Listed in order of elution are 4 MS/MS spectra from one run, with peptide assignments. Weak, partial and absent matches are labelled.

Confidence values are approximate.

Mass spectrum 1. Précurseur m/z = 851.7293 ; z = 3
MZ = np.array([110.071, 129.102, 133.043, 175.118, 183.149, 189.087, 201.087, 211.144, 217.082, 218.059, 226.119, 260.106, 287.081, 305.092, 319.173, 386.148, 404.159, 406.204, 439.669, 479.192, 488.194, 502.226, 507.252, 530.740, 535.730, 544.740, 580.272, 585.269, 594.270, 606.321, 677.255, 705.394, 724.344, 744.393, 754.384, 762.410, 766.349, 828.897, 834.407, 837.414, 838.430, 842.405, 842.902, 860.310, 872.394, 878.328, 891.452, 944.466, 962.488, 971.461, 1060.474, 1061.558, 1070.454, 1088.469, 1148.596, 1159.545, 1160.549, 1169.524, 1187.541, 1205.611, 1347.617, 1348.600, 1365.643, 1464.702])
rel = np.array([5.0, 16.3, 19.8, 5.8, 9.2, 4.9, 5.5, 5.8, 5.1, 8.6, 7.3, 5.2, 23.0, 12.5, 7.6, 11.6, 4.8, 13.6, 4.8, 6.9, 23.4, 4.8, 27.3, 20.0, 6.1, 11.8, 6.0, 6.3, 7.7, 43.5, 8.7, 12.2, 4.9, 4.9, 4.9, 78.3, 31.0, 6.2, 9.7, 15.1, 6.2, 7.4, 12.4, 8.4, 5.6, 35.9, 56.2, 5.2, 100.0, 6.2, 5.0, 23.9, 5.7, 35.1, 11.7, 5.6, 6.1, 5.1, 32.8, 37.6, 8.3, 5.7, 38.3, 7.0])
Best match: DTC(+57.02)KGDSGGPLVC(+57.02)GSVAEGVVTSGSR picked at isotope +1, 99%
Bonds covered: 18 of 25 | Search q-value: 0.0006 | Order not shown by the fragments: D1-T2, C3-D6, S7-G9, G24-S25
Ions assigned: 962.49: y10, 762.41: y8, 891.45: y9, 606.32: y6, 1365.64: y14, 1205.61: y13, 878.33: b9, 1088.47: b11, 1187.54: b12, 507.25: y5, 1061.56: y11, 488.19: b10(2+), 287.08: int C(+57.02)GS-18, 133.04: Imm-C(cam), 406.20: y4, 305.09: int C(+57.02)GS, 705.39: y7, 544.74: b11(2+), 1148.60: y12, 183.15: int PL-28, 677.26: b6, 218.06: int C(+57.02)G, 594.27: b12(2+), 319.17: y3, 1464.70: y15, 479.19: b10-18(2+), 585.27: b12-18(2+), 535.73: b11-18(2+), 211.14: int PL, 175.12: y1, 1070.45: b11-18, 1159.55: y24-18(2+), 201.09: int AE, 260.11: int VC(+57.02), 217.08: b2, 1169.52: b12-18, 1060.47: a11, 744.39: y8-18, 189.09: a2, 724.34: y15-17(2+), 439.67: b9(2+), 404.16: int VC(+57.02)GS

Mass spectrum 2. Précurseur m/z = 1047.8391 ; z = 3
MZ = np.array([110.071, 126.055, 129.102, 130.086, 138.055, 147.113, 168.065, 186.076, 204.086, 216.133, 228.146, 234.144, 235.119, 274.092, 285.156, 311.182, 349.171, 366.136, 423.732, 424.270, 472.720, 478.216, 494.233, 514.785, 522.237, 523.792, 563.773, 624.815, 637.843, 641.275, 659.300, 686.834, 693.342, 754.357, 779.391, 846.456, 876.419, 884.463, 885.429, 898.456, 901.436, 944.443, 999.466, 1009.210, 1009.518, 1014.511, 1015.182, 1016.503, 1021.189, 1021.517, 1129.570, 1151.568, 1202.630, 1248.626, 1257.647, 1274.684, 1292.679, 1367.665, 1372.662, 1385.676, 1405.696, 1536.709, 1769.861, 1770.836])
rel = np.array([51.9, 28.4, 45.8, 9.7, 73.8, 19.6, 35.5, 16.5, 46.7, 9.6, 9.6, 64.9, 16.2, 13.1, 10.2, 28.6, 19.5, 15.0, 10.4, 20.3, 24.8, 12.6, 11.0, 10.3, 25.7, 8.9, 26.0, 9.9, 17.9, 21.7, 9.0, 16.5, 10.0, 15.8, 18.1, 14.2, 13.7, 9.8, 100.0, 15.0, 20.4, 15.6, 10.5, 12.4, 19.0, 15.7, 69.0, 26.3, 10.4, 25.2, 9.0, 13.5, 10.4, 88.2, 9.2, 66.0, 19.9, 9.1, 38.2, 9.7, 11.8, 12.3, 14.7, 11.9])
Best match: RAT(+79.97)LHAVDVTLDPDTAHPHLFLYEDSK, 98%
Bonds covered: 19 of 26 | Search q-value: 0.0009 | Order not shown by the fragments: R1-A2, T3-L4, A6-D8, V9-T10, P13-D14, T15-A16
Ions assigned: 885.43: y15(2+), 1248.63: y10, 1015.18: p-98(3+), 1274.68: b12-98, 234.14: y2, 110.07: Imm-H, 129.10: y1-18, 1372.66: b12, 311.18: b3-98, 563.77: b10-18(2+), 522.24: b4, 472.72: b8(2+), 641.28: y5, 901.44: y7, 424.27: b4-98, 147.11: y1, 349.17: y3, 779.39: y13(2+), 637.84: b12-98(2+), 686.83: b12(2+), 235.12: int HP, 754.36: y6, 1014.51: y8, 944.44: b8, 898.46: b17-98(2+), 1769.86: y15, 846.46: b8-98, 876.42: y15-18(2+), 1151.57: y9, 478.22: y4, 1405.70: b25-98(2+), 999.47: y17(2+), 423.73: b8-98(2+), 693.34: y11(2+), 624.82: y10(2+), 130.09: y1-17, 1385.68: y11, 228.15: b2, 216.13: y2-18, 1257.65: b11, 1367.67: y11-18, 659.30: b5, 523.79: b10-98(2+)

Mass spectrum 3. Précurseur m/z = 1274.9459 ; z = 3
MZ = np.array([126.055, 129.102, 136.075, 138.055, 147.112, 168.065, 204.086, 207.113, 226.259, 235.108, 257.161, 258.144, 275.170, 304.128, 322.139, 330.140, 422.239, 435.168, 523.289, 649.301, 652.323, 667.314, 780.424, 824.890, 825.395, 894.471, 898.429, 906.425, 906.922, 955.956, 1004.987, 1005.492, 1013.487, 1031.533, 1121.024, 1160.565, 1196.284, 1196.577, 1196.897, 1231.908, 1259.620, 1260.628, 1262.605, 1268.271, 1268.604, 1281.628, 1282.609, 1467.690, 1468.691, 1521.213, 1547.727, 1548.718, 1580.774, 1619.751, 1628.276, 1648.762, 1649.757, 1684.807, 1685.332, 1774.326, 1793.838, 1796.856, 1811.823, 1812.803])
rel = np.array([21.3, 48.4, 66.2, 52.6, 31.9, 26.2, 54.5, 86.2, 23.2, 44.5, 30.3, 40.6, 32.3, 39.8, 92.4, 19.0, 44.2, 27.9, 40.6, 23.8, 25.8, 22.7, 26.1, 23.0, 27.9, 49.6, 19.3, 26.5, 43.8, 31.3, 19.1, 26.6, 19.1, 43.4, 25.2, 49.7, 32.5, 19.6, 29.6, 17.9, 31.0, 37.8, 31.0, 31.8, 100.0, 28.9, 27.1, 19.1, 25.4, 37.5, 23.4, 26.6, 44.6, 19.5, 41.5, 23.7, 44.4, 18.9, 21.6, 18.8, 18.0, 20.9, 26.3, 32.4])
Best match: AYSMLTITERDWLSQN(+0.98)VYTC(+57.02)QVEHNKETFQK picked at isotope +2, 65% or AYSMLTITERDWLSQ(+0.98)NVYTC(+57.02)QVEHNKETFQK picked at isotope +2, 20%
Ions assigned (best match): 1268.60: p-17(3+), 322.14: b3, 207.11: a2, 136.08: Imm-Y, 1160.57: y9, 894.47: y7, 129.10: y1-18, 1580.77: b13, 235.11: b2, 1649.76: b27(2+), 422.24: y3, 906.92: y14(2+) M+1, 1031.53: y8, 1628.28: y26(2+), 523.29: y4, 258.14: y2-17, 304.13: b3-18, 1260.63: y10 M+1, 1521.21: b25(2+), 275.17: y2, 147.11: y1, 1268.27: p-18(3+), 955.96: b16(2+), 1259.62: y10, 257.16: y2-18, 1281.63: b11, 435.17: b4-18, 825.40: b14-18(2+), 1005.49: b17(2+), 1548.72: y12 M+1, 906.43: y14(2+), 1811.82: y14, 780.42: y6, 652.32: y5, 1468.69: b12 M+1, 1121.02: y18(2+), 649.30: b6-18, 1648.76: y13, 1547.73: y12, 824.89: y13(2+), 667.31: b6, 1619.75: y26-17(2+), 898.43: b15(2+), 1467.69: b12, 1013.49: y16(2+), 1684.81: y27(2+), 1793.84: y29(2+)

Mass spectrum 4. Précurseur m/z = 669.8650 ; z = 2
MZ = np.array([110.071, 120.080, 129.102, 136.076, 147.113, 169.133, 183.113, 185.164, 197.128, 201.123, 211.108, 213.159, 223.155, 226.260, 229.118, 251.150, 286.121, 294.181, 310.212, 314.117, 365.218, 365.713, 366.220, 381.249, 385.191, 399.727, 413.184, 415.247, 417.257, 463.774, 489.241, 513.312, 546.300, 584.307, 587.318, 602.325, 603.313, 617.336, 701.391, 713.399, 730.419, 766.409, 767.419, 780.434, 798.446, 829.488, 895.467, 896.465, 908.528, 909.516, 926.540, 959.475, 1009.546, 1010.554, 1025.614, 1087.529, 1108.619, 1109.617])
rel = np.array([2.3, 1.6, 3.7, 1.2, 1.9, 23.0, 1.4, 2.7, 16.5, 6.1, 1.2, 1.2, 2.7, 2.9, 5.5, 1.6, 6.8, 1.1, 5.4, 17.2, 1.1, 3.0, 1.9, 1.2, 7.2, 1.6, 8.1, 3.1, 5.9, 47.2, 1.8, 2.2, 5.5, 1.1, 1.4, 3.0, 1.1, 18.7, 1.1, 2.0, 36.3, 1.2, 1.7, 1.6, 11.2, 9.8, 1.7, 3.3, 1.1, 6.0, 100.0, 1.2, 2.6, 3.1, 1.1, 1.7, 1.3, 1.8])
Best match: C(+39.99)GLVPVLAENRK, 70%
Ions assigned: 926.54: y8, 463.77: y8(2+), 730.42: y6, 169.13: int VP-28, 617.34: y5, 314.12: b3, 197.13: int VP, 829.49: y7, 413.18: b4, 385.19: a4, 286.12: a3, 909.52: y8-17, 417.26: y3, 546.30: y4, 310.21: int LVP, 129.10: y1-18, 415.25: y7(2+), 365.71: y6(2+), 185.16: int LV-28, 513.31: y9(2+), 713.40: y6-17, 147.11: y1, 213.16: int LV, 381.25: int PVLA, 908.53: y8-18, 1025.61: y9

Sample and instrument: Protein cleavage by trypsin. The experiment used Orbitrap Exploris 480 as its mass spectrometer.